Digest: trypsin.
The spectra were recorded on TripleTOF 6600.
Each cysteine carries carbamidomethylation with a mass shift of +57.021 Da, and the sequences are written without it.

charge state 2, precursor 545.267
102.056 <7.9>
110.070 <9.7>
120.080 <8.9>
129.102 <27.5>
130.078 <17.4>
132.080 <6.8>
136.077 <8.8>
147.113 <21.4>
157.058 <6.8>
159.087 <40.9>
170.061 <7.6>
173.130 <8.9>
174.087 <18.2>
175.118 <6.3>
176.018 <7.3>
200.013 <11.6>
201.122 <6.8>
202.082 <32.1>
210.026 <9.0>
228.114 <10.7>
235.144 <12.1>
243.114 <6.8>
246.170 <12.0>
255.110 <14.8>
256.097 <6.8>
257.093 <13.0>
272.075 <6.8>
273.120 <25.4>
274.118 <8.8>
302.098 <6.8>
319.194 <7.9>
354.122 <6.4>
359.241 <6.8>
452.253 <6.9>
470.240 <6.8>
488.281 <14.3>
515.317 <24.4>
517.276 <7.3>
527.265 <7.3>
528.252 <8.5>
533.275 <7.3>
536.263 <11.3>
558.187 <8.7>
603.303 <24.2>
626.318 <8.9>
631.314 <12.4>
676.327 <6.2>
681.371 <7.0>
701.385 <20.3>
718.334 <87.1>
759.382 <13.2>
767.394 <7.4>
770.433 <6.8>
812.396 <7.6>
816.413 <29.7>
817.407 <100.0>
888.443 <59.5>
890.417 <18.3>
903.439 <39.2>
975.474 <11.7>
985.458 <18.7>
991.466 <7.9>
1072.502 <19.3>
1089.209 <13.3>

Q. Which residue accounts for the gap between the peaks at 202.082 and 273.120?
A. Difference 71.038, in line with alanine (A) (residue mass 71.037).

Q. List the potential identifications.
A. NSAVDDELAR, probability 0.90

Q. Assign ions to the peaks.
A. imm(E) (102.056), a2 (174.087), y1 (175.118), b2 (202.082), b3-H2O (255.110), b3-NH3 (256.097), b3 (273.120), y3 (359.241), y4 (488.281), precursor-H2O(2+) (536.263), y5 (603.303), y6 (718.334), y7 (817.407), y8 (888.443), y9 (975.474)

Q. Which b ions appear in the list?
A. b2 and b3.

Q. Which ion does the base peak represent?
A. mz=817.407; ion=y7; description=the last 7 residues (VDDELAR), charge 1+

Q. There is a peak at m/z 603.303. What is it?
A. The ion y5 gives the peak at m/z 603.303; it corresponds to the last 5 residues (DELAR), charge 1+.

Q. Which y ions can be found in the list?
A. y1, y3, y4, y5, y6, y7, y8 and y9.